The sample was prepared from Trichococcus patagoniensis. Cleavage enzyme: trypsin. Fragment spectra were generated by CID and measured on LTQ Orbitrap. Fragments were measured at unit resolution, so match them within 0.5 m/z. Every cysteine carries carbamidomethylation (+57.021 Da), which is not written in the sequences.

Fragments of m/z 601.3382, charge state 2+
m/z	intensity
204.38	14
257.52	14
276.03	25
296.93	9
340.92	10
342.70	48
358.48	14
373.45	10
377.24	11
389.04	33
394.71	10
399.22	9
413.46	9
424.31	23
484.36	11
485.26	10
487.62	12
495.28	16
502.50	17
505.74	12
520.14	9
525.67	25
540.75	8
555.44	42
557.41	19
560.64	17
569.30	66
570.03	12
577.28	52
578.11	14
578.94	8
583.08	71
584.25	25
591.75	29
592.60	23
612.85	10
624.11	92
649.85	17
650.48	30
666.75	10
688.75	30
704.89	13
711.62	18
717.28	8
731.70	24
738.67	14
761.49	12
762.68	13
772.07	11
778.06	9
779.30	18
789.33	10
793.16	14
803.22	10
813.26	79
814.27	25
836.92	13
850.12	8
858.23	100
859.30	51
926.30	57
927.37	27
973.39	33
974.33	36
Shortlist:
- M[Oxidation]KIYLIYGGK (0.98)
Calculated monoisotopic mass: 1200.6577 Da
Precursor mass error: +3.5 ppm
Share of listed intensity explained: 18%
From protein: D-alanine--D-alanine ligase (ddl, A0A2T5IF54)
Taxon: Trichococcus patagoniensis
Precursor neutral mass: 1200.662 Da
Stretches of unproven order: M1-K2, L5-K10
Annotated peaks: {"276.03": "b2", "389.04": "b3", "650.48": "y6", "813.26": "y7", "814.27": "y7 isotope", "926.30": "y8", "927.37": "y8 isotope"}